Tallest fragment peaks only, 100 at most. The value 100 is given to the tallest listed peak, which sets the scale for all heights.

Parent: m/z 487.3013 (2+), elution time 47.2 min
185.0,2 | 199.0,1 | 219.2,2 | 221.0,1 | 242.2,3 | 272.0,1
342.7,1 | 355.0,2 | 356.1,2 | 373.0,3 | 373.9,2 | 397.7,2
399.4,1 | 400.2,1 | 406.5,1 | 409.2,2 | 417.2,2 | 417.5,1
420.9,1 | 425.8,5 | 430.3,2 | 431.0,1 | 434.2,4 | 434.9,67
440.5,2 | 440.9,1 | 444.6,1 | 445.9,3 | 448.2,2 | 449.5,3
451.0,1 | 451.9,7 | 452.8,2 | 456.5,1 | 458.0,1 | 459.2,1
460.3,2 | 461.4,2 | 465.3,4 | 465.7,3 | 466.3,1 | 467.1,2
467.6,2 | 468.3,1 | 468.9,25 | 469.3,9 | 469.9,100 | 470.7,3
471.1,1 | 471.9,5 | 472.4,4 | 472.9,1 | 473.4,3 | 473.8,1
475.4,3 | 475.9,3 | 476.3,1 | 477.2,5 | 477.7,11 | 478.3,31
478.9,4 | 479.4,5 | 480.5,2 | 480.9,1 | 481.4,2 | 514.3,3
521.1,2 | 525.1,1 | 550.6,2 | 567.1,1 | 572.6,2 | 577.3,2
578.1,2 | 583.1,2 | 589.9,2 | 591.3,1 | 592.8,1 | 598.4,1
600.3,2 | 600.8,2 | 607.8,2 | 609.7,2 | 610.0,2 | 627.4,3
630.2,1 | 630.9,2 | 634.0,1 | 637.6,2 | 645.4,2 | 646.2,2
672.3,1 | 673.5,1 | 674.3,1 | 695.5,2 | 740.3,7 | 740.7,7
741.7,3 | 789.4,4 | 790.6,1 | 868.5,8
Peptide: LASELLLKS (prob. 95%)
Elemental formula: C44H80N10O14
Mass error: +2.6 ppm
Matched intensity: 26%
Bonds covered: 4 of 8
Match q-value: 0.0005
Taxon: Arabidopsis thaliana
Neutral mass: 972.588 Da
Order taken from the database: L1-A2, S3-L5, L7-K8
Annotated peaks: 434.9 b8^2, 478.3 parent-18^2, 514.3 b5, 627.4 b6, 789.4 y7, 790.6 y7 M+1, 868.5 b8

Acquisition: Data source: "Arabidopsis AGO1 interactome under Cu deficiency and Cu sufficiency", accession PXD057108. Sampled organism(s): Arabidopsis thaliana. For digestion, trypsin was used. Instrument: Orbitrap Fusion (fragmentation by CID). Fragments were measured at unit resolution, so match them within 0.5 m/z.